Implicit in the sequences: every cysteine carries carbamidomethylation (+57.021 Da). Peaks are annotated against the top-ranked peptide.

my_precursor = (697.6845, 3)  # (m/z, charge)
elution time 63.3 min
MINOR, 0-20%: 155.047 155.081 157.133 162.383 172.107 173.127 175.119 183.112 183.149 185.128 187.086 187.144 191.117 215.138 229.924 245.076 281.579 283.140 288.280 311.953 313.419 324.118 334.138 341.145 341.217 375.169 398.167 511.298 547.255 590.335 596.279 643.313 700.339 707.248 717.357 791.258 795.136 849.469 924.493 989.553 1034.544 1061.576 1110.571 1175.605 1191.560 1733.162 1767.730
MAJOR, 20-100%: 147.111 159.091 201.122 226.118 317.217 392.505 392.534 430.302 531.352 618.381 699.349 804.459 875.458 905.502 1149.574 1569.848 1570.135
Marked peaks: y1 147.11; int. GP 155.08; a2 157.13; Imm-W 159.09; b2 185.13; int. TL-CO 187.14; int. TL 215.14; int. PQ 226.12; int. DE 245.08; int. GPQ 283.14; y3 317.22; int. PQD 341.15; int. M(+15.99)NL 375.17; int. GPQD 398.17; y4 430.30; y5 531.35; b5 547.26; y6 618.38; b6-NH3 643.31; b7-H2O 699.35; b7-NH3 700.34; b7 717.36; y7 804.46; y8 905.50; y9 1034.54; y10 1149.57
Putative peptide: LATM(+15.99)NLGPQDETWSTLGLK [99%]
PTMs: oxidation on M4
Bonds covered: 12 of 18
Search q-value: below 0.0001
Protein: TGc domain-containing protein (A0A5K4F232)
Residues: 690-708
Protein's organism: Schistosoma mansoni

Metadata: The sample material stems from Schistosoma mansoni. Sample details: material: esophageal fragment of adult worm; time: adult, 45 days after mouse infection. The enzyme used for digestion was trypsin. For these measurements the instrument was Q Exactive HF.